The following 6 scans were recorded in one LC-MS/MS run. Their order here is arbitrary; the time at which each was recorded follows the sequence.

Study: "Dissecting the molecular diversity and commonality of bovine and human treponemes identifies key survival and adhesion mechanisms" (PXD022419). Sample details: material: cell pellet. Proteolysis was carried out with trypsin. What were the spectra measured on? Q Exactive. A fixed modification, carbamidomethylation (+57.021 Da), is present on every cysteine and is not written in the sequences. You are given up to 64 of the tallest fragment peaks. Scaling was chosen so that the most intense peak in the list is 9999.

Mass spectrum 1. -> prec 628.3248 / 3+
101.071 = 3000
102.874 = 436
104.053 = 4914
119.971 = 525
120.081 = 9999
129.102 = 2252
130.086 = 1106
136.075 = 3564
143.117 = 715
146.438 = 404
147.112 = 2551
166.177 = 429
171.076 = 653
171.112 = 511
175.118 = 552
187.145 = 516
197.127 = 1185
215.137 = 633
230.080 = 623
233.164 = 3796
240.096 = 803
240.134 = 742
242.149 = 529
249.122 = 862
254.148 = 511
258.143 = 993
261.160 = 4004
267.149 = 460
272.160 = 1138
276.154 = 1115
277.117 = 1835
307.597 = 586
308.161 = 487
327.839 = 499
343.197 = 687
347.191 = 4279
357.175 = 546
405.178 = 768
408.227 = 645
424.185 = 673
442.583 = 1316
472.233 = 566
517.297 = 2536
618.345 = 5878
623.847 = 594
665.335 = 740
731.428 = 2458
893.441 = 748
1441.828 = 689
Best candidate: IFFEQLDMQLTGIAEK
Assignment confidence: secure, 99%
Peak labels: 147.11 is y_1+, 276.15 is y_2+, 347.19 is y_3+, 517.30 is y_5+, 618.35 is y_6+, 731.43 is y_7+, 261.16 is b_2+, 408.23 is b_3+, 665.34 is b_5+, 893.44 is b_7+, 129.10 is y_1-H2O+, 130.09 is y_1-NH3+, 258.14 is y_2-H2O+, 233.16 is a_2+, 143.12 is int(GI-CO), 171.11 is int(GI), 187.15 is int(LT-CO), 197.13 is int(LT-H2O), 215.14 is int(LT), 242.15 is int(QL), 249.12 is int(FE-CO), 254.15 is int(LTG-H2O), 272.16 is int(LTG), 277.12 is int(FE), 343.20 is int(QLT), 357.18 is int(QLD), 405.18 is int(FEQ), 424.19 is int(FFE), 101.07 is immonium Q, 104.05 is immonium M, 120.08 is immonium F
Eluted at 77.3 min

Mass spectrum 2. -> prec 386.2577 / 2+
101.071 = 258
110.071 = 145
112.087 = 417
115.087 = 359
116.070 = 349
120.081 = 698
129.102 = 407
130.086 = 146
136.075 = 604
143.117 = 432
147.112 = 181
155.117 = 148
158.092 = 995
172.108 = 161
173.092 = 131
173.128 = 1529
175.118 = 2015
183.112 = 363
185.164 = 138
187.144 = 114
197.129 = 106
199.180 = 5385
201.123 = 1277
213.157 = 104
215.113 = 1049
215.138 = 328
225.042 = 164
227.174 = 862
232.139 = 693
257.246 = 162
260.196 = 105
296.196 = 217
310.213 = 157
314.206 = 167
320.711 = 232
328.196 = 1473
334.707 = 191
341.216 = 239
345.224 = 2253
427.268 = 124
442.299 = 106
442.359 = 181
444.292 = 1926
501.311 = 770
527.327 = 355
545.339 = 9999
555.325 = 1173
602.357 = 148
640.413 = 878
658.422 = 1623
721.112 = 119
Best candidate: LLTVLGR
Assignment confidence: secure, 99%
Peak labels: 175.12 is y_1+, 232.14 is y_2+, 345.22 is y_3+, 444.29 is y_4+, 545.34 is y_5+, 658.42 is y_6+, 227.17 is b_2+, 158.09 is y_1-NH3+, 215.11 is y_2-NH3+, 328.20 is y_3-NH3+, 427.27 is y_4-NH3+, 527.33 is y_5-H2O+, 640.41 is y_6-H2O+, 320.71 is y_6-H2O++, 310.21 is b_3-H2O+, 199.18 is a_2+, 173.13 is int(TV-CO), 183.11 is int(TV-H2O), 185.16 is int(VL-CO), 187.14 is int(LT-CO), 197.13 is int(LT-H2O), 201.12 is int(TV), 213.16 is int(VL), 215.14 is int(LT), 296.20 is int(LTV-H2O), 314.21 is int(LTV), 112.09 is immonium R-NH3
Eluted at 47.2 min

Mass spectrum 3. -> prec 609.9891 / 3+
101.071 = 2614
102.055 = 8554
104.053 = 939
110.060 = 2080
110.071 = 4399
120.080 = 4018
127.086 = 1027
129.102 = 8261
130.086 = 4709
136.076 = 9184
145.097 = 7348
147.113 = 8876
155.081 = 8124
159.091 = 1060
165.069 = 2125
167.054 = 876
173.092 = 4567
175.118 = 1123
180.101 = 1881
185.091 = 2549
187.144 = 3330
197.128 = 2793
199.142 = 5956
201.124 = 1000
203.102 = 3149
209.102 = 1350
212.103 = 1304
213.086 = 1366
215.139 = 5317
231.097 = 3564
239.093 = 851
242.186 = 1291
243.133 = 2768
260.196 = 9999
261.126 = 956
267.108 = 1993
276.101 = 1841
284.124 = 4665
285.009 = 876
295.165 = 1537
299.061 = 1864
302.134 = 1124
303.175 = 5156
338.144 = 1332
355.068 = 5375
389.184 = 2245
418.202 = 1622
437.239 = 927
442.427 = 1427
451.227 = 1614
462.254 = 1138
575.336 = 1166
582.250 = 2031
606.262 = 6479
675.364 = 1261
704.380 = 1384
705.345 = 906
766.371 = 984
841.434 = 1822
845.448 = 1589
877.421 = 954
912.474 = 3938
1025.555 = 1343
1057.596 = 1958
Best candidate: ATELLM[Oxidation]QIAHEISDLK
Assignment confidence: secure, 99%
Peak labels: 147.11 is y_1+, 260.20 is y_2+, 462.25 is y_4+, 575.34 is y_5+, 704.38 is y_6+, 841.43 is y_7+, 912.47 is y_8+, 1025.56 is y_9+, 173.09 is b_2+, 302.13 is b_3+, 129.10 is y_1-H2O+, 130.09 is y_1-NH3+, 242.19 is y_2-H2O+, 155.08 is b_2-H2O+, 284.12 is b_3-H2O+, 145.10 is a_2+, 338.14 is int(AHE), 389.18 is int(LM[Oxidation]Q), 451.23 is int(IAHE), 101.07 is immonium Q, 102.06 is immonium E, 104.05 is immonium M, 110.07 is immonium H
Eluted at 74.3 min

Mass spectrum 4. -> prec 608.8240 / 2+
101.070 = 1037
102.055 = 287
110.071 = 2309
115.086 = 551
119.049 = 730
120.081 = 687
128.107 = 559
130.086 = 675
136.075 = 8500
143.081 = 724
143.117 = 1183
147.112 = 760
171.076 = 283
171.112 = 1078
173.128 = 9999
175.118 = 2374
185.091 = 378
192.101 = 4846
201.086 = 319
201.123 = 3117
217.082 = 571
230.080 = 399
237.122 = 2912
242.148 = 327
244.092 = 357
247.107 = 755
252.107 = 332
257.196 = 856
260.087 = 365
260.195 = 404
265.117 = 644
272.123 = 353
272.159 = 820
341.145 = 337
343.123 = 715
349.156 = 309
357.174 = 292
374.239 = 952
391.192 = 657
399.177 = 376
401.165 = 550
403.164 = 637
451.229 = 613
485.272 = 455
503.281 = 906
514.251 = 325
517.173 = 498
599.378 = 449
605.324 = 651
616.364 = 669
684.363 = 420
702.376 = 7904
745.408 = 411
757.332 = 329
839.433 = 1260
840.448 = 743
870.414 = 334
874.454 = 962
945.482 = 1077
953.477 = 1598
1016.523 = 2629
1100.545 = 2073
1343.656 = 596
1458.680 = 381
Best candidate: TVAAEEIENIK
Assignment confidence: secure, 99%
Peak labels: 147.11 is y_1+, 260.20 is y_2+, 374.24 is y_3+, 503.28 is y_4+, 616.36 is y_5+, 745.41 is y_6+, 874.45 is y_7+, 945.48 is y_8+, 1016.52 is y_9+, 201.12 is b_2+, 272.16 is b_3+, 130.09 is y_1-NH3+, 485.27 is y_4-H2O+, 173.13 is a_2+, 242.15 is int(VAA), 272.12 is int(AAE), 357.17 is int(IEN), 401.17 is int(AAEE), 102.06 is immonium E
Likely interfering peptide: YTTDGSVFNHPTITDR, charge 3, m/z 608.62; its peaks: 175.12 is y_1+, 265.12 is b_2+, 391.19 is y_3+, 605.32 is y_5+, 702.38 is y_6+, 839.43 is y_7+, 953.48 is y_8+, 1100.55 is y_9+
Eluted at 43.6 min

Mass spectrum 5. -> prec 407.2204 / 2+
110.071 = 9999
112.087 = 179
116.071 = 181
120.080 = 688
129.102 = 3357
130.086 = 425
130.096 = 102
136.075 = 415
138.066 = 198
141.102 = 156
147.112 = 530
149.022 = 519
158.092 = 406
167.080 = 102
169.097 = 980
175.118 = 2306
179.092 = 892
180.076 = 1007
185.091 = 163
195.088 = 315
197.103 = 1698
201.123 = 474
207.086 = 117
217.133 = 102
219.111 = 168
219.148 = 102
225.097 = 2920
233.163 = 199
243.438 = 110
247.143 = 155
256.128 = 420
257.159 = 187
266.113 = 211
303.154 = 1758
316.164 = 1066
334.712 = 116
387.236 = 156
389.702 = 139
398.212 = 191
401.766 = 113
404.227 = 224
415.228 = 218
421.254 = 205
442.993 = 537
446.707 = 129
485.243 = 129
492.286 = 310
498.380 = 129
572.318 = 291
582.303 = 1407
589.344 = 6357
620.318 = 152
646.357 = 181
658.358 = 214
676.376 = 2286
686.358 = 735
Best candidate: HSPAFVR
Assignment confidence: secure, 99%
Peak labels: 175.12 is y_1+, 421.25 is y_3+, 589.34 is y_5+, 676.38 is y_6+, 225.10 is b_2+, 158.09 is y_1-NH3+, 257.16 is y_2-NH3+, 404.23 is y_3-NH3+, 572.32 is y_5-NH3+, 658.36 is y_6-H2O+, 207.09 is b_2-H2O+, 197.10 is a_2+, 398.21 is precursor-H2O++, 141.10 is int(PA-CO), 167.08 is int(SP-H2O), 169.10 is int(PA), 185.09 is int(SP), 219.11 is int(AF), 219.15 is int(FV-CO), 247.14 is int(FV), 256.13 is int(SPA), 316.16 is int(PAF), 110.07 is immonium H, 112.09 is immonium R-NH3, 120.08 is immonium F
Eluted at 22.7 min

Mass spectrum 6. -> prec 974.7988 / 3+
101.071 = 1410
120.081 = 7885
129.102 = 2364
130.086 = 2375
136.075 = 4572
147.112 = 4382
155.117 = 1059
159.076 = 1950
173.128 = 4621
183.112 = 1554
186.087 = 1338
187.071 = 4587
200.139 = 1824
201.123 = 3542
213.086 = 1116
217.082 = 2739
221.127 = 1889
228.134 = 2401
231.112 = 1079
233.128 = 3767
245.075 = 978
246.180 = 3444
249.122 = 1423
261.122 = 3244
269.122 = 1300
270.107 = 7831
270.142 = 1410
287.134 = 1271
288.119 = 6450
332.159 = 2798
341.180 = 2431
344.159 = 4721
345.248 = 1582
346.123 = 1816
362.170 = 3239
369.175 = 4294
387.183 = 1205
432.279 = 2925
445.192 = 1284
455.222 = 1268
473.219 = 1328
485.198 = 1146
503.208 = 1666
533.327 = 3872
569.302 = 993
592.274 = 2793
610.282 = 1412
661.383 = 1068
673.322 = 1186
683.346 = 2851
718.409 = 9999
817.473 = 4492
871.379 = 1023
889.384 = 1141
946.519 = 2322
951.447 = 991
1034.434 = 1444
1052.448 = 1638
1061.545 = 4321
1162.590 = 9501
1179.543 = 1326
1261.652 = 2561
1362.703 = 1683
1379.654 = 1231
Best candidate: GETVQSATDYPYTFTVTDEVGQTSVVK
Assignment confidence: secure, 99%
Peak labels: 147.11 is y_1+, 246.18 is y_2+, 345.25 is y_3+, 173.13 is y_3++, 432.28 is y_4+, 533.33 is y_5+, 661.38 is y_6+, 718.41 is y_7+, 817.47 is y_8+, 946.52 is y_9+, 1061.55 is y_10+, 1162.59 is y_11+, 1261.65 is y_12+, 1362.70 is y_13+, 187.07 is b_2+, 288.12 is b_3+, 387.18 is b_4+, 889.38 is b_9+, 1052.45 is b_10+, 129.10 is y_1-H2O+, 130.09 is y_1-NH3+, 270.11 is b_3-H2O+, 369.18 is b_4-H2O+, 871.38 is b_9-H2O+, 1034.43 is b_10-H2O+, 159.08 is a_2+, 183.11 is int(TV-H2O), 186.09 is int(GQ), 200.14 is int(VQ-CO), 201.12 is int(TV), 217.08 is int(TD), 221.13 is int(TF-CO), 228.13 is int(VQ), 231.11 is int(TF-H2O), 233.13 is int(YP-CO), 245.08 is int(DE), 249.12 is int(TF), 261.12 is int(YP), 269.12 is int(QSA-H2O), 287.13 is int(QSA), 344.16 is int(PYT-H2O), 346.12 is int(TDE), 362.17 is int(PYT), 445.19 is int(VTDE), 610.28 is int(PYTFT), 101.07 is immonium Q, 120.08 is immonium F, 136.08 is immonium Y
Eluted at 63.9 min